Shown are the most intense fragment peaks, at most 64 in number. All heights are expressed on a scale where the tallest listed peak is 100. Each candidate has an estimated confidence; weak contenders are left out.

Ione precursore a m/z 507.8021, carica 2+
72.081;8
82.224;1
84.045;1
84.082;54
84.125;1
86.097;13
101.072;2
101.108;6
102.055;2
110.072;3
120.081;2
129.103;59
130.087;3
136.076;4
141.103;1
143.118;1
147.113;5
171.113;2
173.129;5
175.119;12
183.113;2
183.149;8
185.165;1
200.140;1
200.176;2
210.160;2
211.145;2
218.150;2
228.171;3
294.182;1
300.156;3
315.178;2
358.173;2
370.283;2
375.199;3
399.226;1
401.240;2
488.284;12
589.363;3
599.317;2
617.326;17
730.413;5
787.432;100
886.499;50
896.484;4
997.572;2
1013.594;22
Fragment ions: y7 787.432, imm K-NH3 84.082, y8 886.499, y5 617.326, imm L/I 86.097, y1 175.119, y4 488.284, imm V 72.081, a1 101.108, y6 730.413, b2 228.171, int. GIE 300.156, y3 375.199, imm E 102.055, a2 200.176, b2-H2O 210.160, y5-H2O 599.317, int. GI 171.113, y3-NH3 358.173, b2-NH3 211.145, int. VGIE 399.226, int. GI-CO 143.118, imm E-H2O 84.045
Potential peptides:
1. KVGIEIAER, probability 99%
Mods: none | Elemental formula: C44H79N13O14 | Calculated mass: 1013.5869 Da | Precursor mass error: +2.7 ppm | Backbone bonds with an ion: 7 of 8 | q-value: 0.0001 | Protein match: Restriction endonuclease subunit M (FUT82_14570, A0AAE6IVJ0)

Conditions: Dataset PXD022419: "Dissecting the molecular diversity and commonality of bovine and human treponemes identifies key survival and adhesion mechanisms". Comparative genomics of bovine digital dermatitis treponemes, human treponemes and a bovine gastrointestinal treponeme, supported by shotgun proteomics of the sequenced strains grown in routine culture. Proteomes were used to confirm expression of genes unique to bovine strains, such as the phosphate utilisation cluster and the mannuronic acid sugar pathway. Digest: trypsin. Instrument | Q Exactive.